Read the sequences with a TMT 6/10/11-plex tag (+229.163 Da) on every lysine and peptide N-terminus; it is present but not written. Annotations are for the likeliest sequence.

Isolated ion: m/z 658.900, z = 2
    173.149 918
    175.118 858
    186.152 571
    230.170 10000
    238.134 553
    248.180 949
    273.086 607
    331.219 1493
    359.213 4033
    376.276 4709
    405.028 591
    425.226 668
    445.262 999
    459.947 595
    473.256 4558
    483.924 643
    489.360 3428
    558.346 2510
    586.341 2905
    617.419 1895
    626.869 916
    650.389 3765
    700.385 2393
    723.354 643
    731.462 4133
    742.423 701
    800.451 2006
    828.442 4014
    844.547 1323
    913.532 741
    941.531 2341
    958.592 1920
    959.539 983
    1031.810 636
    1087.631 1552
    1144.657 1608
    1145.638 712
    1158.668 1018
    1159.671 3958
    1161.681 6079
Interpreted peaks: 376.28 [y_1]; 489.36 [y_2]; 617.42 [y_3]; 731.46 [y_4]; 844.55 [y_5]; 958.59 [y_6]; 359.21 [b_1]; 473.26 [b_2]; 586.34 [b_3]; 700.39 [b_4]; 828.44 [b_5]; 941.53 [b_6]; 331.22 [a_1]; 445.26 [a_2]; 558.35 [a_3]; 800.45 [a_5]; 913.53 [a_6]; 650.39 [prec-NH3^2+]; 230.17 [intact tag]
Plausible peptides:
  ENINQLK [confident]
Modified residues: only the fixed ones
Chemical formula: C52[13C]8H103N13[15N]2O17
Calculated monoisotopic mass: 1315.7865 Da
Cleavages seen: 6 of 6
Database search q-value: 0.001
Protein match: RNA helicase (IFIH1, A0A8C0NRW6)
Residues: 524-530
Observed mass: 1315.785 Da
Order not fixed by the main ion series: none

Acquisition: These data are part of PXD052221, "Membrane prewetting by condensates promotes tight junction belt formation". Source species: Canis lupus familiaris. Sample details: strain: MDCK-II. Digestion enzyme: trypsin. Measurements were performed with Orbitrap Fusion Lumos as the instrument.